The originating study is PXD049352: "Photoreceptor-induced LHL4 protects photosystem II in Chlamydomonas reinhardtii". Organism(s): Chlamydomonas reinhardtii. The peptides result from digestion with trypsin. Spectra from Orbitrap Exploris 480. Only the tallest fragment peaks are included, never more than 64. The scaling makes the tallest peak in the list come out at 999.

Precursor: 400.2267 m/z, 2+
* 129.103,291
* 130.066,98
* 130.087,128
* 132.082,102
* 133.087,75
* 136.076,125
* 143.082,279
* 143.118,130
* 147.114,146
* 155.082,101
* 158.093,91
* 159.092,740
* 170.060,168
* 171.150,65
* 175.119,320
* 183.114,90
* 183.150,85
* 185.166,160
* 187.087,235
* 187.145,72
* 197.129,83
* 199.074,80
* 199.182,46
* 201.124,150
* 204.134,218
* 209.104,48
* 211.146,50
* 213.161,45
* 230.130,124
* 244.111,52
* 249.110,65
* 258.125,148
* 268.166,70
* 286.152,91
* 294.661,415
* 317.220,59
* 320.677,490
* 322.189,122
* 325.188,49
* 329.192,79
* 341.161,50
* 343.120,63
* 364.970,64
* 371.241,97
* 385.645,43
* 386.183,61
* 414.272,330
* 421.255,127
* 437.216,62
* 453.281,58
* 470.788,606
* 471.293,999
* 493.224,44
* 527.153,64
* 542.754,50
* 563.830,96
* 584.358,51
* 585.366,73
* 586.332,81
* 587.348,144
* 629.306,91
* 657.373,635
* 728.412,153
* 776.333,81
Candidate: AAWGPLGK, probability 0.99
Formula: C38H58N10O9; Precursor error: +0.0 ppm; Intensity explained: 53%; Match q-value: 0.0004; Observed mass: 798.439 Da; Residues whose order the peaks leave open: none
What each peak is:
129.103 y1-H2O
130.087 y1-NH3
143.082 b2
147.114 y1
155.082 GP internal
159.092 Imm-W
183.150 PL-CO internal
204.134 y2
211.146 PL internal
230.130 AW-CO internal
244.111 WG internal
258.125 AW internal
268.166 GPL internal
317.220 y3
320.677 y6-NH3(2+)
325.188 GPLG internal
329.192 y6(2+)
341.161 WGP internal
386.183 b4
414.272 y4
471.293 y5
657.373 y6
728.412 y7